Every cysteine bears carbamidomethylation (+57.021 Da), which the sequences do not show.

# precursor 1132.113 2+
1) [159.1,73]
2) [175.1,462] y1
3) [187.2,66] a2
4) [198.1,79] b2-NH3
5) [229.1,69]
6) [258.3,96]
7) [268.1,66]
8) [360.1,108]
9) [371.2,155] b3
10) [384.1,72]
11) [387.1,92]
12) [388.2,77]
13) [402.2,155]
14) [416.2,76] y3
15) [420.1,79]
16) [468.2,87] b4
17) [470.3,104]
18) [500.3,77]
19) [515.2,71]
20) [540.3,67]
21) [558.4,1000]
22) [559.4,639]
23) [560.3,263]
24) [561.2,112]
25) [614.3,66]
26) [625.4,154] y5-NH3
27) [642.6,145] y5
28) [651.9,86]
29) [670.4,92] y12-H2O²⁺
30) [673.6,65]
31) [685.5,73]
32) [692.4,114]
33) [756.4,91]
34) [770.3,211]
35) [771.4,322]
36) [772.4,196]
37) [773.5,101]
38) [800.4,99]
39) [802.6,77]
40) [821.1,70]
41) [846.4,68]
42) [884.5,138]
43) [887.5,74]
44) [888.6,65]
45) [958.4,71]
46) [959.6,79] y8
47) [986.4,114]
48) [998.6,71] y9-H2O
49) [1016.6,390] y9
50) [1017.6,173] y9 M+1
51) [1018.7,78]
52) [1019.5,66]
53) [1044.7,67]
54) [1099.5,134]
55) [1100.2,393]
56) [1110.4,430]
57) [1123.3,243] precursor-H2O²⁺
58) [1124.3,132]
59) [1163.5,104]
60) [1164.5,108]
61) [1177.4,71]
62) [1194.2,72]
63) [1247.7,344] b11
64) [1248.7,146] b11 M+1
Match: TLRPHAETLIDGFGIPEQLR
Match confidence: 0.90
Also possible: n/a
Modified residues: none
Formula: C101H163N29O30
Backbone bonds with an ion: 7 of 19
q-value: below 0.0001

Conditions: The sample material stems from Mycolicibacterium smegmatis. Sample conditions: material: whole cells; medium: Middlebrook 7H9; time: mid-exponential phase (OD600 0.8); genotype: wild type. Digestion of the proteins employed trypsin. Note that the instrument was Orbitrap Fusion. Expect fragment mass errors of up to 0.5 m/z.